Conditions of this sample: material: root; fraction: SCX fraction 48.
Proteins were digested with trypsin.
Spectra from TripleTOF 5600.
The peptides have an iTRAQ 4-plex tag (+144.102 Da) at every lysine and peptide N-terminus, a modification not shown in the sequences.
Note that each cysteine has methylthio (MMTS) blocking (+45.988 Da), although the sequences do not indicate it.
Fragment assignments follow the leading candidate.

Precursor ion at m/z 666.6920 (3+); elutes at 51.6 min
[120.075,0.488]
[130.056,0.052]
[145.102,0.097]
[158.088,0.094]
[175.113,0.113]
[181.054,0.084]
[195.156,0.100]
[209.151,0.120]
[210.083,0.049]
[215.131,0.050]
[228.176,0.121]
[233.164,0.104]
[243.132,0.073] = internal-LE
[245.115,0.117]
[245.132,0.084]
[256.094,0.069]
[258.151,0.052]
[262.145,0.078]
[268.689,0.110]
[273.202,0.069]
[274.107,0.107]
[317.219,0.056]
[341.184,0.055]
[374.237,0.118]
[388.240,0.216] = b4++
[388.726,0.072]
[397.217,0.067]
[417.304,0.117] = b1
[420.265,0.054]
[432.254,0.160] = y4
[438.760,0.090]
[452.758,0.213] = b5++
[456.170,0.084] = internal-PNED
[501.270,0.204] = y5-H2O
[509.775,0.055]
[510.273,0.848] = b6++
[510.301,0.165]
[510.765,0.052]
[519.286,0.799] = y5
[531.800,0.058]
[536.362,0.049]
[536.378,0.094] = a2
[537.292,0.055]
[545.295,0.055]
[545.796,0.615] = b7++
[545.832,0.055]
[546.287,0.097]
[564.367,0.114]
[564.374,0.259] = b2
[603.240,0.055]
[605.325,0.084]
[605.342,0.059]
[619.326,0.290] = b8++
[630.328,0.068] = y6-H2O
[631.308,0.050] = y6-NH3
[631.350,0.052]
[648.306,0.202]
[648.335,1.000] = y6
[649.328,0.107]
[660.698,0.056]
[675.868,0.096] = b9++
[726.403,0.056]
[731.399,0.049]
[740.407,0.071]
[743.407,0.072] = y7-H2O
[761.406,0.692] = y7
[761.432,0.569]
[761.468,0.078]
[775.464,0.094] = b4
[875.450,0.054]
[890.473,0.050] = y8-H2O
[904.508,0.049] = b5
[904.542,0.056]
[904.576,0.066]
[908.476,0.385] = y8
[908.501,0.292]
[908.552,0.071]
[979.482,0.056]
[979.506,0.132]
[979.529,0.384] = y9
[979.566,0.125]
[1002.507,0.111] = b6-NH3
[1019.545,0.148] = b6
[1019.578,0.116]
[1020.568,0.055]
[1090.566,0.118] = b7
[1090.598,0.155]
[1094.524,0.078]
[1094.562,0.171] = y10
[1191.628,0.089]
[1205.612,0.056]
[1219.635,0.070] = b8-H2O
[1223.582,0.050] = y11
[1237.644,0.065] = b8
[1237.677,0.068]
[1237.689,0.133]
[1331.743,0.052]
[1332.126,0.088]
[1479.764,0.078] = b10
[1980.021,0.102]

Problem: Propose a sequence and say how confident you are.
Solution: KFPNEDAFLESGLSR (prob. 99%)

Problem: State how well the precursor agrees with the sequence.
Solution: Calculated m/z: 666.6893; error: +4.0 ppm.

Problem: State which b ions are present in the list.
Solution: b1, b2, b4, b5, b6, b7, b8, b9 and b10.